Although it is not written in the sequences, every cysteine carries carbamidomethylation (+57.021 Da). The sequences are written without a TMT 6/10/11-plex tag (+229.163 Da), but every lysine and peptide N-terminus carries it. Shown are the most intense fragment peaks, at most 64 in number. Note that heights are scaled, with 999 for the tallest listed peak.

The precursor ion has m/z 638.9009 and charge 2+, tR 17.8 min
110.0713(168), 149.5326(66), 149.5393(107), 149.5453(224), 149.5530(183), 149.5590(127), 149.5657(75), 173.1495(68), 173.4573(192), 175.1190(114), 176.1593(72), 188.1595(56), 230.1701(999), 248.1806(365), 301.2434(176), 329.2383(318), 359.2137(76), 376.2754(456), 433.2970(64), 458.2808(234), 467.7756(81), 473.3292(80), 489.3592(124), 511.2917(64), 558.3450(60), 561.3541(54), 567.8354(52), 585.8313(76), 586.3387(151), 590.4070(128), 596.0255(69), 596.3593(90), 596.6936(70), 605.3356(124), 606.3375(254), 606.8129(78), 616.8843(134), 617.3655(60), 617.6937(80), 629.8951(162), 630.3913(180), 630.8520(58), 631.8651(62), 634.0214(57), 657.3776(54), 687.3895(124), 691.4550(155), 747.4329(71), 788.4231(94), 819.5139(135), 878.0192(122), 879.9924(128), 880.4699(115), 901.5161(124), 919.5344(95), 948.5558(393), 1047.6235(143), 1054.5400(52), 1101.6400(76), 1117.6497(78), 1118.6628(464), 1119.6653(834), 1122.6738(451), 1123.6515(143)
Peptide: VEQTTLK (99%)
PTMs: only the fixed ones
Chemical formula: C51[13C]8H103N11[15N]2O17
Mass error: +5.4 ppm
Intensity explained: 38%
Bonds covered: 6 of 6
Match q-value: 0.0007
From protein: TBC1 domain family member 13 (TBC1D13, Q9NVG8)
Observed mass: 1275.787 Da
Stretches of unproven order: none
Explained peaks:
  376.2754 y1
  489.3592 y2
  590.4070 y3
  691.4550 y4
  819.5139 y5
  948.5558 y6
  329.2383 b1
  458.2808 b2
  586.3387 b3
  687.3895 b4
  901.5161 b6
  301.2434 a1
  558.3450 a3
  629.8951 parent-H2O^2+
  230.1701 whole tag
  630.3913 parent-H2O^2+ M+1

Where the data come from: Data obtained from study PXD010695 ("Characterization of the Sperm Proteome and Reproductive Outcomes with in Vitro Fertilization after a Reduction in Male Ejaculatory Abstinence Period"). Sample: Homo sapiens. Experimental condition: material: sperm from semen; clinical group: normal. The enzyme used for digestion was trypsin. Fragmentation: HCD; instrument: Orbitrap Fusion.